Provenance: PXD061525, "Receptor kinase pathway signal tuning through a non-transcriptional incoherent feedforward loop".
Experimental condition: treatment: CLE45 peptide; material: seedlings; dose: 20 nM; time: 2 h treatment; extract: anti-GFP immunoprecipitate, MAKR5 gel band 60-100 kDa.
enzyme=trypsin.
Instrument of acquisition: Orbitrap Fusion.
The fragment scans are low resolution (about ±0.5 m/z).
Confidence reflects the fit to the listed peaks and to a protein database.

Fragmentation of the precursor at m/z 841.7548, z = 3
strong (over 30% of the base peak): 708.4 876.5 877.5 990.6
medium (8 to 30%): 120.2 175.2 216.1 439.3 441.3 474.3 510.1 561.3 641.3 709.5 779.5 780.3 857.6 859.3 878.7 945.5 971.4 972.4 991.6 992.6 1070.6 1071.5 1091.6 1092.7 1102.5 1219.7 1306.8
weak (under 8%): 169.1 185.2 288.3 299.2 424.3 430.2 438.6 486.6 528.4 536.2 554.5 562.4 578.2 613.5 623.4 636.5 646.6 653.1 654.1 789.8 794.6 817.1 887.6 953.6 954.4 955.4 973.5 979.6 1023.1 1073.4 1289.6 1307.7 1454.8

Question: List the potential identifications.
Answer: SPQSQITDNVFSQTNPAFSSVLR (98%)

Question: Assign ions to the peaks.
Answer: 876.5 is y8, 877.5 is y8 13C, 990.6 is y9, 708.4 is y6, 561.3 is y5, 1070.6 is b10, 1091.6 is y10, 1306.8 is y12, 991.6 is y9 13C, 641.3 is b6, 971.4 is b9, 1092.7 is y10 13C, 709.5 is y6 13C, 1219.7 is y11, 779.5 is y7, 1071.5 is b10 13C, 175.2 is y1, 972.4 is b9 13C, 474.3 is y4, 120.2 is imm F, 1307.7 is y12 13C, 562.4 is y5 13C, 954.4 is b9-NH3, 288.3 is y2, 654.1 is y12²⁺, 653.1 is b12²⁺, 623.4 is b6-H2O, 528.4 is b5, 185.2 is b2, 613.5 is a6

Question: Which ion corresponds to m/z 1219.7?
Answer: m/z 1219.7 is y11: the last 11 residues (QTNPAFSSVLR), charge 1+.

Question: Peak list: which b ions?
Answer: b2, b5, b6, b9, b10 and b12.

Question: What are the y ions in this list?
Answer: y1, y2, y4, y5, y6, y7, y8, y9, y10, y11 and y12.

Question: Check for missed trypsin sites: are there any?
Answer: Count: 0.